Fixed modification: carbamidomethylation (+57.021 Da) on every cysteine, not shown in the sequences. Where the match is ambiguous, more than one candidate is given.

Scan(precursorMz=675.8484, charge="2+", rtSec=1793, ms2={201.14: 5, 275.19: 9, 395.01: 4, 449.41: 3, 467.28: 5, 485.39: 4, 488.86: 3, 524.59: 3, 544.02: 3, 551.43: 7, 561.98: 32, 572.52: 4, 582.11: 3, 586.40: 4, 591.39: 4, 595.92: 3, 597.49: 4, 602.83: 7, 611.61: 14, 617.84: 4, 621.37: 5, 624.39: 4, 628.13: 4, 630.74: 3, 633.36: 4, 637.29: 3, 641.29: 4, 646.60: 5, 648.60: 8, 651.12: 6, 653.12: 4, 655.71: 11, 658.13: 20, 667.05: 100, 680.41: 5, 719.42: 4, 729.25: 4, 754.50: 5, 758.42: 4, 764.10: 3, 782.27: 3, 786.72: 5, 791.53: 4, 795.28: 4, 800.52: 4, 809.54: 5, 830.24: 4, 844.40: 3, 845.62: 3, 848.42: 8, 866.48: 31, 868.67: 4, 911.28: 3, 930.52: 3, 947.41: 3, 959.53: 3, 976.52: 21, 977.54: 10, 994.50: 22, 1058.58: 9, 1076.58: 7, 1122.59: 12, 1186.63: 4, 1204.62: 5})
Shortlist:
  EVKQGEEFEKK [very strong, 99%]
Elemental formula: C59H95N15O21
Precursor error: -0.3 ppm
Explained intensity: 61%
Backbone bonds with an ion: 9 of 10
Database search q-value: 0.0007
From protein: Adenylate kinase isoenzyme 1 (AK1, A0A6J0TPN0)
Species: Pogona vitticeps
Observed mass: 1349.682 Da
Stretches of unproven order: none
Fragment matches: 201.14 (a2), 275.19 (y2), 467.28 (b4-18), 485.39 (b4), 551.43 (y4), 561.98 (y9(2+)), 611.61 (y10(2+)), 667.05 (p-18(2+)), 680.41 (y5), 791.53 (y6-18), 800.52 (b7), 809.54 (y6), 848.42 (y7-18), 866.48 (y7), 930.52 (b8-17), 947.41 (b8), 976.52 (y8-18), 994.50 (y8), 1058.58 (b9-18), 1076.58 (b9), 1122.59 (y9), 1186.63 (b10-18)

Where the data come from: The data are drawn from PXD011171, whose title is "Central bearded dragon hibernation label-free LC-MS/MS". Taxon: Pogona vitticeps. The digesting enzyme was trypsin. MS instrument: Orbitrap Fusion Lumos. MS2 resolution: low (0.5 m/z tolerance).